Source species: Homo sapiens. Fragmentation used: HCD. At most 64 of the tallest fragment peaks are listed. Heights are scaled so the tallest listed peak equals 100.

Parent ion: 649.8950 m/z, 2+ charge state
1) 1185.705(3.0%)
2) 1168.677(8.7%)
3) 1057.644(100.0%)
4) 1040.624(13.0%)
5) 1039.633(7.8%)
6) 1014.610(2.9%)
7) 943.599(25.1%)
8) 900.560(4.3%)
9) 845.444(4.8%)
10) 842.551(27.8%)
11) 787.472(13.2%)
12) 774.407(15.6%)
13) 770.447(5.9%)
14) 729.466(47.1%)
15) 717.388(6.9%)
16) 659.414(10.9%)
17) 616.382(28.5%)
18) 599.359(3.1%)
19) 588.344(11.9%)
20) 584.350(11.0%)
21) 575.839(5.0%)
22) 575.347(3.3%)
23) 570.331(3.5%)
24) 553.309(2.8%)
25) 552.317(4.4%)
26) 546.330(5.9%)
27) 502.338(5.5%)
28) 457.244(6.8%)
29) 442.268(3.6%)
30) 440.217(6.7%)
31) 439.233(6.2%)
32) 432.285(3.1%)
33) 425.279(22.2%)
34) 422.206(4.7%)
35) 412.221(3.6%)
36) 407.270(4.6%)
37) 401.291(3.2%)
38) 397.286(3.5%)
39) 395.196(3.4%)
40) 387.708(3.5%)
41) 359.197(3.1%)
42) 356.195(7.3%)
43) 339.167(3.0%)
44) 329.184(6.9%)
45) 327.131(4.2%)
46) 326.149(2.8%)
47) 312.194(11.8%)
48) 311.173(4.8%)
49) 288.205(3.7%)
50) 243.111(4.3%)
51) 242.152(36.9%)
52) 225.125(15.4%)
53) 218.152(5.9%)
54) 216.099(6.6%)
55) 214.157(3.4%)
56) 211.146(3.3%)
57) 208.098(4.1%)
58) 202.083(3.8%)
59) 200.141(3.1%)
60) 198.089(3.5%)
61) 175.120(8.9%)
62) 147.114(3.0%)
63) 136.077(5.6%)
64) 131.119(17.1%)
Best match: IQNTLINTLIR
Reliability: high, 99%
Modified residues: none
Molecular formula: C57H103N17O17
Matched intensity: 67%
Cleavages seen: 10 of 10
Source protein: Short/branched chain specific acyl-CoA dehydrogenase, mitochondrial (ACADSB, P45954)
Protein's organism: Homo sapiens
Measured neutral mass: 1297.775 Da
Residues the ladder does not order: none
Annotation: 1057.644 y9, 729.466 y6, 242.152 b2, 616.382 y5, 842.551 y7, 943.599 y8, 225.125 b2-NH3, 1040.624 y9-NH3, 584.350 y10-H2O(2+), 175.120 y1, 1168.677 y10-NH3, 1039.633 y9-H2O, 356.195 b3, 329.184 internal NTL, 457.244 b4, 440.217 b4-NH3, 216.099 internal NT, 439.233 b4-H2O, 502.338 y4, 311.173 internal NTL-H2O, 552.317 b5-H2O, 243.111 internal QN, 288.205 y2, 442.268 internal NTLI, 570.331 b5, 198.089 internal NT-H2O, 214.157 a2, 401.291 y3, 599.359 y5-NH3, 1185.705 y10, 339.167 b3-NH3